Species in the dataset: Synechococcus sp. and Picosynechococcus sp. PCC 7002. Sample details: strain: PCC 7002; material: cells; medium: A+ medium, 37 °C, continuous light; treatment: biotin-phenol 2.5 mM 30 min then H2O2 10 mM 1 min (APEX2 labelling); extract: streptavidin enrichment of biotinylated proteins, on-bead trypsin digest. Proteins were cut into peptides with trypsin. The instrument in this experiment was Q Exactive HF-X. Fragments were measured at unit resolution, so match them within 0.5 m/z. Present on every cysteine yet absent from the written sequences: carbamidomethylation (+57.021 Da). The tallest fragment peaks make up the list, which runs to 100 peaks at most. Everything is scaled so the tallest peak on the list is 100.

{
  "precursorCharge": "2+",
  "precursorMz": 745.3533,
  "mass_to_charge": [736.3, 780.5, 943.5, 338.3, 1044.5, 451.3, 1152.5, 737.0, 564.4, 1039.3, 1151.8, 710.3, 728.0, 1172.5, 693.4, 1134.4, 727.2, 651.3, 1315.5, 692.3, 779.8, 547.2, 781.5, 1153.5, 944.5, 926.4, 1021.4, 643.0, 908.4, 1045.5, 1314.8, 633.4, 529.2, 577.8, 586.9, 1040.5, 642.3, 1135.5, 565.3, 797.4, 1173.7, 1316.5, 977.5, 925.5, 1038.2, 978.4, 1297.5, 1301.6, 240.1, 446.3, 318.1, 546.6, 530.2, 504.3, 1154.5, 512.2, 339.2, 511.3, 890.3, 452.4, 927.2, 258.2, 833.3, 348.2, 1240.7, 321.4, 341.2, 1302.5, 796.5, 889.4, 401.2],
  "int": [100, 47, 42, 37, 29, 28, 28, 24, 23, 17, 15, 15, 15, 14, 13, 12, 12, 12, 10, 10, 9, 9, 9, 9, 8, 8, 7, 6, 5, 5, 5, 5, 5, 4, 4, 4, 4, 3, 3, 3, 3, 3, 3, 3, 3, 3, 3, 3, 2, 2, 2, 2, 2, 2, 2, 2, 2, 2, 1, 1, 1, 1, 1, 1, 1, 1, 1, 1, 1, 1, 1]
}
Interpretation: GMEQTYSELIYR
Match confidence: near certain
Formula: C65H100N16O22S
Calculated mass: 1488.6919 Da
Precursor mass error: +0.1 ppm
Bond coverage: 10 of 11
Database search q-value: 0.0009
Protein match: Argininosuccinate synthase (argG, B1XN65)
Annotation:
318.1,b3
338.3,y2
446.3,b4
451.3,y3
452.4,y3 13C
529.2,b5-H2O
547.2,b5
564.4,y4
565.3,y4 13C
577.8,y9-H2O 2+
586.9,y9 2+
642.3,y10-H2O 2+
651.3,y10 2+
692.3,b6-H2O
693.4,y5
710.3,b6
736.3,precursor-H2O 2+
780.5,y6
781.5,y6 13C
797.4,b7
908.4,b8-H2O
925.5,y7-H2O
926.4,b8
927.2,b8 13C
943.5,y7
944.5,y7 13C
1021.4,b9-H2O
1039.3,b9
1040.5,b9 13C
1044.5,y8
1045.5,y8 13C
1152.5,b10
1153.5,b10 13C
1172.5,y9
1173.7,y9 13C
1297.5,b11-H2O
1301.6,y10
1302.5,y10 13C
1315.5,b11
1316.5,b11 13C